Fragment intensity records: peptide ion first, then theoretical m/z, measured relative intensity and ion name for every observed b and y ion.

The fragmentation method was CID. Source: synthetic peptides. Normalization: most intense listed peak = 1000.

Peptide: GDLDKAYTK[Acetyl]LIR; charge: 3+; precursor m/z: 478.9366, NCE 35
144.605 10 [y2^2]; 173.056 70 [b2]; 175.119 40 [y1]; 286.140 120 [b3]; 288.203 300 [y2]; 300.653 10 [b6^2]; 336.724 220 [y5^2]; 382.185 70 [b7^2]; 401.287 320 [y3]; 418.255 80 [y6^2];
432.709 40 [b8^2]; 453.774 40 [y7^2]; 517.761 290 [b9^2]; 529.262 20 [b5]; 571.393 120 [y4]; 574.303 250 [b10^2]; 575.335 600 [y9^2]; 600.299 40 [b6]; 630.845 130 [b11^2]; 631.877 1000 [y10^2];
672.440 100 [y5]; 689.390 10 [y11^2]; 763.362 70 [b7]; 864.410 40 [b8]; 1034.636 20 [y8]

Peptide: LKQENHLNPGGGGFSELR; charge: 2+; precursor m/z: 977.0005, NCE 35
288.203 73 [y2]; 370.245 21 [b3]; 417.246 21 [y3]; 488.746 21 [y10^2]; 499.287 31 [b4]; 504.278 62 [y4]; 594.810 31 [b11^2]; 602.309 10 [y12^2]; 613.330 73 [b5]; 651.346 31 [y5];
670.839 21 [y13^2]; 708.367 83 [y6]; 725.365 21 [b14^2]; 727.860 62 [y14^2]; 750.389 260 [b6]; 765.389 146 [y7]; 768.881 31 [b15^2]; 792.382 31 [y15^2]; 822.410 198 [y8]; 856.411 146 [y16^2];
863.473 615 [b7]; 879.432 177 [y9]; 889.945 42 [b17^2]; 920.458 125 [y17^2]; 1074.569 62 [b9]; 1090.528 1000 [y11]; 1131.591 83 [b10]; 1188.612 73 [b11]; 1203.612 438 [y12]; 1245.633 31 [b12];
1302.655 21 [b13]; 1340.671 302 [y13]; 1449.723 42 [b14]; 1454.714 250 [y14]; 1583.756 115 [y15]; 1665.798 177 [b16]; 1711.815 21 [y16]; 1778.882 104 [b17]

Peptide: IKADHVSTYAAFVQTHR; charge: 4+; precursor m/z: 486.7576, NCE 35
175.119 30 [y1]; 242.186 30 [b2]; 271.146 30 [y4^2]; 283.158 40 [b5^2]; 312.178 60 [y2]; 313.223 10 [b3]; 320.680 80 [y5^2]; 332.692 120 [b6^2]; 376.208 40 [b7^2]; 394.214 70 [y6^2];
413.226 190 [y3]; 426.732 30 [b8^2]; 427.551 10 [y11^3]; 428.250 20 [b4]; 429.733 60 [y7^2]; 435.559 10 [b12^3]; 460.574 50 [y12^3]; 465.251 80 [y8^2]; 468.582 40 [b13^3]; 506.260 130 [y13^3];
508.264 40 [b9^2]; 511.268 30 [b14^3]; 541.284 300 [y4]; 543.783 100 [b10^2]; 544.951 70 [b15^3]; 546.783 100 [y9^2]; 565.309 150 [b5]; 568.281 1000 [y15^3]; 579.301 450 [b11^2]; 590.637 30 [b16^3];
597.307 100 [y10^2]; 610.980 230 [y16^3]; 640.353 440 [y5]; 652.835 520 [b12^2]; 690.357 50 [y12^2]; 702.370 80 [b13^2]; 758.886 20 [y13^2]; 766.399 10 [b14^2]; 787.421 50 [y6]; 816.923 10 [b15^2];
852.457 10 [b8]; 858.458 20 [y7]

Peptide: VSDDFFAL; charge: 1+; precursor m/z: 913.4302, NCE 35
417.162 30 [b4]; 497.276 30 [y4]; 564.230 120 [b5]; 612.303 90 [y5]; 711.298 580 [b6]; 727.330 20 [y6]; 782.336 1000 [b7]; 814.362 20 [y7]

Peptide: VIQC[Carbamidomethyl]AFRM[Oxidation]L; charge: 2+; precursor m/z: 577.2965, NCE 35
213.160 110 [b2]; 279.137 130 [y2]; 341.218 160 [b3]; 435.238 450 [y3]; 438.231 70 [b7^2]; 471.220 1000 [y7^2]; 501.249 80 [b4]; 511.749 900 [b8^2]; 527.762 110 [y8^2]; 582.307 250 [y4];
653.344 250 [y5]; 719.354 190 [b6]; 813.375 510 [y6]; 875.456 270 [b7]; 941.433 390 [y7]; 1022.491 40 [b8]

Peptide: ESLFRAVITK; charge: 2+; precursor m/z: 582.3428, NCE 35
248.160 380 [y2]; 361.245 220 [y3]; 417.763 40 [y7^2]; 460.313 40 [y4]; 474.305 140 [y8^2]; 509.290 40 [b9^2]; 517.821 620 [y9^2]; 531.350 80 [y5]; 633.336 60 [b5]; 687.451 100 [y6];
704.373 60 [b6]; 803.441 440 [b7]; 834.520 120 [y7]; 916.525 1000 [b8]; 947.604 60 [y8]; 1017.573 420 [b9]

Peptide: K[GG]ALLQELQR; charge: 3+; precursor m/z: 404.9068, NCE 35
175.119 120 [y1]; 208.634 90 [y3^2]; 214.137 30 [b3^2]; 270.679 230 [b4^2]; 273.156 80 [y4^2]; 303.178 360 [y2]; 314.182 80 [b2]; 334.708 1000 [b5^2]; 337.185 200 [y5^2]; 393.727 460 [y6^2];
399.229 230 [b6^2]; 416.262 630 [y3]; 427.266 250 [b3]; 450.269 60 [y7^2]; 455.771 410 [b7^2]; 485.788 60 [y8^2]; 519.801 90 [b8^2]; 540.350 330 [b4]; 545.304 900 [y4]; 668.409 120 [b5];
673.363 70 [y5]; 797.452 70 [b6]

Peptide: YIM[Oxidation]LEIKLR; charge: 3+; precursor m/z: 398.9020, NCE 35
175.119 30 [y1]; 265.195 150 [y4^2]; 277.155 70 [b2]; 288.203 30 [y2]; 386.258 30 [y6^2]; 416.298 20 [y3]; 424.190 20 [b3]; 459.776 1000 [y7^2]; 516.318 300 [y8^2]; 529.382 10 [y4];
666.317 30 [b5]

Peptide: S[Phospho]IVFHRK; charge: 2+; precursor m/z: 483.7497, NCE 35
147.113 30 [y1]; 281.090 80 [b2]; 294.174 40 [y4^2]; 303.214 200 [y2]; 343.708 990 [y5^2]; 380.158 240 [b3]; 400.250 1000 [y6^2]; 410.697 40 [b6^2]; 440.273 250 [y3]; 527.227 30 [b4];
587.341 610 [y4]; 664.285 80 [b5]; 686.410 180 [y5]; 820.387 130 [b6]

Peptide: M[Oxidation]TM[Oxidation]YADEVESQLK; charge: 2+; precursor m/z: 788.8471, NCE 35
249.090 94 [b2]; 260.197 73 [y2]; 352.203 42 [y6^2]; 388.255 52 [y3]; 396.126 219 [b3]; 475.287 500 [y4]; 559.189 167 [b4]; 604.330 594 [y5]; 630.226 219 [b5]; 664.806 115 [y11^2];
703.398 417 [y6]; 715.329 83 [y12^2]; 745.253 167 [b6]; 832.441 406 [y7]; 874.296 94 [b7]; 947.468 1000 [y8]; 973.364 156 [b8]; 1018.505 844 [y9]; 1102.407 188 [b9]; 1181.568 792 [y10];
1189.439 42 [b10]; 1317.497 73 [b11]; 1328.604 323 [y11]; 1429.651 31 [y12]; 1430.581 115 [b12]

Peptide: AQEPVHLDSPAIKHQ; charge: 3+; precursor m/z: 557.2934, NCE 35
200.103 80 [b2]; 284.135 40 [y2]; 329.146 80 [b3]; 331.666 10 [b6^2]; 347.206 90 [y6^2]; 390.722 160 [y7^2]; 412.230 40 [y3]; 445.722 10 [b8^2]; 448.235 20 [y8^2]; 489.238 30 [b9^2];
504.777 20 [y9^2]; 525.267 70 [b5]; 537.764 70 [b10^2]; 573.283 70 [b11^2]; 596.352 40 [y5]; 622.841 20 [y11^2]; 629.825 30 [b12^2]; 662.326 100 [b6]; 671.367 890 [y12^2]; 693.404 90 [y6];
735.889 1000 [y13^2]; 762.402 170 [b14^2]; 780.436 40 [y7]; 890.437 100 [b8]; 895.463 20 [y8]; 977.469 30 [b9]

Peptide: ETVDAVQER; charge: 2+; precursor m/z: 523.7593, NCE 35
175.119 40 [y1]; 231.098 30 [b2]; 266.148 40 [y4^2]; 304.162 200 [y2]; 330.166 10 [b3]; 359.180 10 [y6^2]; 408.714 120 [y7^2]; 432.220 1000 [y3]; 445.193 20 [b4]; 531.289 480 [y4];
602.326 220 [y5]; 615.298 40 [b6]; 717.353 320 [y6]; 743.357 10 [b7]; 816.421 110 [y7]

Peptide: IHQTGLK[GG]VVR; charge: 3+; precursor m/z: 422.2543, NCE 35
175.119 200 [y1]; 187.132 17 [y3^2]; 251.150 333 [b2]; 274.187 433 [y2]; 308.200 867 [y4^2]; 325.685 33 [b6^2]; 364.742 300 [y5^2]; 373.256 1000 [y3]; 379.209 233 [b3]; 393.253 133 [y6^2];
443.777 83 [y7^2]; 446.754 500 [b7^2]; 480.257 50 [b4]; 496.288 250 [b8^2]; 507.806 167 [y8^2]; 537.278 300 [b5]; 545.822 117 [b9^2]; 576.336 433 [y9^2]; 615.394 300 [y4]; 650.362 550 [b6];
785.499 17 [y6]